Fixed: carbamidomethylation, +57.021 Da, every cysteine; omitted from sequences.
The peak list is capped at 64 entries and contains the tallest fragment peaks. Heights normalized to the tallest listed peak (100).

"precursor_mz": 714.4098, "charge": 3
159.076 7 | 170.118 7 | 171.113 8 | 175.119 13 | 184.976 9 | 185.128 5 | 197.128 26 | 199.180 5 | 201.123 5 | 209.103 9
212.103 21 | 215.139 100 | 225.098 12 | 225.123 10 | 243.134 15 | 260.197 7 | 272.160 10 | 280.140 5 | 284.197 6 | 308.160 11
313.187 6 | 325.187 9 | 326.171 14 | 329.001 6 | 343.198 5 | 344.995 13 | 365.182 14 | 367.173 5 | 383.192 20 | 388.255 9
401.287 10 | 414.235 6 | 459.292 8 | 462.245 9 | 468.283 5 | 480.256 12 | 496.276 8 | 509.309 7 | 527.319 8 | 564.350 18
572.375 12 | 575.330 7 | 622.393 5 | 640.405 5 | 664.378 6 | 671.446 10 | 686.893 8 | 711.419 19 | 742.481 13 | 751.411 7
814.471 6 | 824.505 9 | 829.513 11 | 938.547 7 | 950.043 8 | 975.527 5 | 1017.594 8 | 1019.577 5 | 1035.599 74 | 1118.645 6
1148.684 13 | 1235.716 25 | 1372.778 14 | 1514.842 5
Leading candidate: EITGILAAHSIPNLFYILR - 99%
PTMs: none; Elemental formula: C101H161N25O26; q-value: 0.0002; Stretches of unproven order: E1-I2, T3-I5
Annotation: internal-TG = 159.076; y1 = 175.119; internal-LA = 185.128; internal-SI = 201.123; internal-AH = 209.103; internal-PN = 212.103; a2 = 215.139; internal-HS = 225.098; b2-H2O = 225.123; b2 = 243.134; internal-ITG = 272.160; internal-AAH = 280.140; internal-IPN = 325.187; b3-H2O = 326.171; internal-AAHS = 367.173; b4-H2O = 383.192; y3 = 401.287; b5-H2O = 496.276; y4 = 564.350; y11++ = 686.893; y5 = 711.419; y14++ = 814.471; y6 = 824.505; y7 = 938.547; y17++ = 950.043; b10-H2O = 975.527; y8 = 1035.599; y9 = 1148.684; y10 = 1235.716; y11 = 1372.778; y13 = 1514.842
Another precursor seems to contribute: IGLGSVIIGNVTSTSAVIAGAIK/3 at m/z 714.43, with b2 = 171.113; y2 = 260.197; b3 = 284.197; y4 = 388.255; y5 = 459.292; b6 = 527.319; y6 = 572.375; b7 = 640.405; y7 = 671.446; y8 = 742.481; y9 = 829.513; y11 = 1017.594; y12 = 1118.645

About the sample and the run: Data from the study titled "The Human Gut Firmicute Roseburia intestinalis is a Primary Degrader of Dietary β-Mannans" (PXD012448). The sample was sourced from Roseburia intestinalis L1-82. The study asks how the gut Firmicute Roseburia intestinalis degrades dietary β-mannans. Cultures grown on YCFA with glucose or acetylated galactoglucomannan (AcGGM) as sole carbon source were compared by label-free proteomics of gel-fractionated proteins. Recorded for this sample: strain: L1-82; genome: PRJNA30005; medium: YCFA with 0.5% acetylated galactoglucomannan; time: mid-exponential phase. Peptides were generated by digestion with trypsin. Setup: Q Exactive, HCD.